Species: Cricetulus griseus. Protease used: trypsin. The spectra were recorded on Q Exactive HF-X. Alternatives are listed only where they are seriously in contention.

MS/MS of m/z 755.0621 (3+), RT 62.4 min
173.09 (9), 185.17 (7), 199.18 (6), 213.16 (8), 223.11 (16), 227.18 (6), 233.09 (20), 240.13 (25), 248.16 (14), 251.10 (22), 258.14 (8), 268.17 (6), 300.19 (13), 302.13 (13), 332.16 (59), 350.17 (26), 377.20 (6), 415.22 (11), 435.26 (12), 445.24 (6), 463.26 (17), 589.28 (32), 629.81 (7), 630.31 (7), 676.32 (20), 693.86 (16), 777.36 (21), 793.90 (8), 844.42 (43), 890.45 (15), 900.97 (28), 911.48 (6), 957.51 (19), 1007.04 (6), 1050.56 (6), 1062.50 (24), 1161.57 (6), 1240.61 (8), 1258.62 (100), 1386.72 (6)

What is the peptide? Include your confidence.
YSVLITAEKPVGDLTSPN(deam)ETK (confidence 98%)

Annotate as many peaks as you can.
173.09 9 internal TA
185.17 7 internal VL-CO
199.18 6 internal LI-CO
213.16 8 internal VL
223.11 16 a2
227.18 6 internal LI
233.09 20 b2-H2O
240.13 25 internal EK-H2O
248.16 14 y2
251.10 22 b2
258.14 8 internal EK
268.17 6 ?
300.19 13 internal SVL
302.13 13 internal TAE
332.16 59 b3-H2O
350.17 26 b3
377.20 6 y3
415.22 11 internal ITAE
435.26 12 a4
445.24 6 b4-H2O
463.26 17 b4
589.28 32 y5
629.81 7 y12²⁺
630.31 7 y12²⁺ 13C
676.32 20 y6
693.86 16 y13²⁺
777.36 21 y7
793.90 8 y15²⁺
844.42 43 y16²⁺
890.45 15 y8
900.97 28 y17²⁺
911.48 6 ?
957.51 19 y18²⁺
1007.04 6 y19²⁺
1050.56 6 y20²⁺
1062.50 24 y10
1161.57 6 y11
1240.61 8 y12-H2O
1258.62 100 y12
1386.72 6 y13

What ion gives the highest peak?
m/z 1258.62 is assigned as y12, that is, the last 12 residues (PVGDLTSPNETK), charge 1+.